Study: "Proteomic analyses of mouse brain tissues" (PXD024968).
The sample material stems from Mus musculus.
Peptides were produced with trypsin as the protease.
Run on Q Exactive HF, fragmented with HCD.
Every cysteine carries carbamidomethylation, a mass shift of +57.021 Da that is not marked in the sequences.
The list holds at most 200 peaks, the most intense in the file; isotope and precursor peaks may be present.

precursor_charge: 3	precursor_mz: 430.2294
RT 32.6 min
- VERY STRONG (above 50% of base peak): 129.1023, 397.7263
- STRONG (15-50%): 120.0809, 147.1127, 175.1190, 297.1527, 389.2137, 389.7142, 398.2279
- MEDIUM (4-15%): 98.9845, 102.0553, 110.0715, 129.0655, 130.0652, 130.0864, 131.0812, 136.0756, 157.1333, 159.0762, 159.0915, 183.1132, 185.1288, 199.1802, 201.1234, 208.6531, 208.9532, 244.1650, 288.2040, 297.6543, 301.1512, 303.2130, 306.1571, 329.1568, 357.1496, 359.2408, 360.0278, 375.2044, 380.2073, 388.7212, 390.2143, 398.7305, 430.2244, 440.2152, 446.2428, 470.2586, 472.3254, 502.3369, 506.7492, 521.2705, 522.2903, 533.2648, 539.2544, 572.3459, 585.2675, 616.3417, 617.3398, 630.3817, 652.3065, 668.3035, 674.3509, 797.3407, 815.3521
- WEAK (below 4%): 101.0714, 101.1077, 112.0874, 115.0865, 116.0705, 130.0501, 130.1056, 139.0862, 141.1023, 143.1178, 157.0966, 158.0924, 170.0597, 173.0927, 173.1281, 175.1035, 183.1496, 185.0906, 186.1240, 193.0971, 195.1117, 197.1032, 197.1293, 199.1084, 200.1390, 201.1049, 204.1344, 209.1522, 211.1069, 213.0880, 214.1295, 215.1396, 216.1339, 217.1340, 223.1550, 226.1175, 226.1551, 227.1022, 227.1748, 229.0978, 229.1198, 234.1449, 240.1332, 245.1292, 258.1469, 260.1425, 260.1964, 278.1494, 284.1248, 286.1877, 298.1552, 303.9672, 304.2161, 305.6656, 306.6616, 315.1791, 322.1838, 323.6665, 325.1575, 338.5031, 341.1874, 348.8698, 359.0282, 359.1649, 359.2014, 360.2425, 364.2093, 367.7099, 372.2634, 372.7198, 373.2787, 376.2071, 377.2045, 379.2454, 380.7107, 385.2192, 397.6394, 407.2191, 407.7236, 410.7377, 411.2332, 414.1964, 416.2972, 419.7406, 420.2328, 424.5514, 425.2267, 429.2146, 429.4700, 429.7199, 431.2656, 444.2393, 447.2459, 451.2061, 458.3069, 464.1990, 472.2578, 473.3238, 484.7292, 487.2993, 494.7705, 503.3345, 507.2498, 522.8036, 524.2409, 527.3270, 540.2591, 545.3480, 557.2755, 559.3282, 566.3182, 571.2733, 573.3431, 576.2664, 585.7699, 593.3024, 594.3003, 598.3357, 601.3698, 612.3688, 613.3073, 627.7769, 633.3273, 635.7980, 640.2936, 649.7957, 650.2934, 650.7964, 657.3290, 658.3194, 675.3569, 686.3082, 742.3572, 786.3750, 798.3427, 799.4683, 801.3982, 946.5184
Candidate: KGDWKDLAPMK (strong)
Modifications: none
Chemical formula: C58H93N15O16S
Monoisotopic mass: 1287.6645 Da
Precursor mass error: +1.4 ppm
Intensity explained: 14%
Bond coverage: 8 of 10
Marked peaks: [(101.1077, "a1"), (129.1023, "y1-H2O"), (130.0864, "y1-NH3"), (147.1127, "y1"), (159.0915, "imm(W)"), (186.1240, "b2"), (260.1425, "y2-H2O"), (278.1494, "y2"), (284.1248, "b3-NH3"), (301.1512, "b3"), (375.2044, "y3"), (376.2071, "y3+i"), (424.5514, "p-NH3(3+)"), (446.2428, "y4"), (447.2459, "y4+i"), (494.7705, "y8(2+)"), (559.3282, "y5"), (657.3290, "y6-NH3"), (674.3509, "y6"), (675.3569, "y6+i")]